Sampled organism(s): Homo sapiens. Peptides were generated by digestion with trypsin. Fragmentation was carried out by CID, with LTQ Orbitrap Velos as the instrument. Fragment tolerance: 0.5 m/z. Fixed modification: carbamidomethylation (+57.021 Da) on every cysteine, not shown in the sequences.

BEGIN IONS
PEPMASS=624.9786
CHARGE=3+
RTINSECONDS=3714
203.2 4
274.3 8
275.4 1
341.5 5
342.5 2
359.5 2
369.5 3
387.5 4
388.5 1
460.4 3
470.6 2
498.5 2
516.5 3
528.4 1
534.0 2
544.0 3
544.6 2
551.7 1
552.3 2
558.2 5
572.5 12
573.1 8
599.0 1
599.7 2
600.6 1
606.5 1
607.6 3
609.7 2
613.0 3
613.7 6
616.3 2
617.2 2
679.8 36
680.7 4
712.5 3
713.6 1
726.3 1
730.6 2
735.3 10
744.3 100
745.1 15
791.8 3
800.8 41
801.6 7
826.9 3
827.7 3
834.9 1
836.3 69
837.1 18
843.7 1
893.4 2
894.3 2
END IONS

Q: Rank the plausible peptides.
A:
1. SDALETLGFLNHYQMK[Label:13C(6)] | secure, 99%

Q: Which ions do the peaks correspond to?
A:
ion	m/z
y8^2	544.0
y11^2	679.8
y12^2	744.3
y13^2	800.8
y14^2	836.3
b2	203.2
b3	274.3
b4	387.5
b5	516.5
b7	730.6
y12-H2O^2	735.3
y9^2 or b11-H2O^2	572.5
b4+i	388.5

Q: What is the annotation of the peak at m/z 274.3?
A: You are looking at b3 at m/z 274.3, which corresponds to the first 3 residues (SDA), charge 1+.